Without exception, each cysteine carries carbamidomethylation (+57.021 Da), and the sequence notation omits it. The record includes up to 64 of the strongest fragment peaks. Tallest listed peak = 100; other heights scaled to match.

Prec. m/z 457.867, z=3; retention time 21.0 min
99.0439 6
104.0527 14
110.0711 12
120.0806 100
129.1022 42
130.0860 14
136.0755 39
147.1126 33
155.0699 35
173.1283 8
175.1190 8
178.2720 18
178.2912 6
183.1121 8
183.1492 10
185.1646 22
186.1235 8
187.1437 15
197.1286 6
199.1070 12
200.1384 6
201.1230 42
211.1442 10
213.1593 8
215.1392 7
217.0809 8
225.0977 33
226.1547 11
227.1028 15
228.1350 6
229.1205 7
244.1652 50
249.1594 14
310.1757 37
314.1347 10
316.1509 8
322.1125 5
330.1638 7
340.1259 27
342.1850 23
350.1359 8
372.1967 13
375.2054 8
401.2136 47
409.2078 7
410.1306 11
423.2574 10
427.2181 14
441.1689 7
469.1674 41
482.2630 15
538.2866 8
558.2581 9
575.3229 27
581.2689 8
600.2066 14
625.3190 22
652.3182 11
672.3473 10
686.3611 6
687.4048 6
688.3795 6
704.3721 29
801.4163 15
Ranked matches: {"SHDEMFSDIYK": "99%"}
Chemical formula: C60H86N14O21S
Share of listed intensity explained: 43%
Bond coverage: 9 of 10
Source protein: Translationally-controlled tumor protein (TPT1, P13693)
Location: 9-19
Neutral mass: 1370.579 Da
Specificity: one end was not made by the enzyme
Peak identities:
120.0806  F immonium
129.1022  y1-18
469.1674  b4
136.0755  Y immonium
310.1757  y2
147.1126  y1
225.0977  b2
340.1259  b3
625.3190  y5
104.0527  M immonium
600.2066  b5
130.0860  y1-17
110.0711  H immonium
423.2574  y3
538.2866  y4
350.1359  internal FSD
316.1509  internal SDI
441.1689  a4
322.1125  b3-18

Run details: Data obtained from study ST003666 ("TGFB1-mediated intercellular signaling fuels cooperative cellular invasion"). Organism(s): Homo sapiens. The study asks how leader and follower cell subpopulations, isolated from a collectively invading cancer cell population by image-guided selection (SaGA), communicate during cooperative invasion. Conditioned media from the two subpopulations were compared by label-free proteomics to define differences in their secreted proteins. Conditioned media from leader and follower cultures; label-free LC-MS/MS proteomics on Orbitrap Fusion Lumos, searched against human UniProtKB/Swiss-Prot. The sample: material: conditioned medium; strain: leader subpopulation. For digestion, trypsin was used. Spectra were acquired by HCD fragmentation; the instrument was Thermo Orbitrap Fusion Lumos Tribrid.